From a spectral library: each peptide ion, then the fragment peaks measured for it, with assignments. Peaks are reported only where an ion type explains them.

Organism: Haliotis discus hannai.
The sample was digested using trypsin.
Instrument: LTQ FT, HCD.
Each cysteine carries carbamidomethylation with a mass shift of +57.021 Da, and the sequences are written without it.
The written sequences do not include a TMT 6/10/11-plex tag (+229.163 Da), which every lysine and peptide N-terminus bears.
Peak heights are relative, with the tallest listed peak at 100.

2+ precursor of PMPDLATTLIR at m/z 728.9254
• {158.092, 6} y1-NH3
• {175.119, 34} y1
• {230.170, 100} intact tag
• {271.176, 8} y2-NH3
• {430.268, 17} a2
• {458.262, 22} b2
• {670.343, 28} b4
• {783.426, 8} b5
• {787.502, 32} y7
• {854.466, 9} b6
• {999.582, 25} y9
• {1056.557, 6} b8
• {1130.625, 5} y10
Posterior probability: 0.99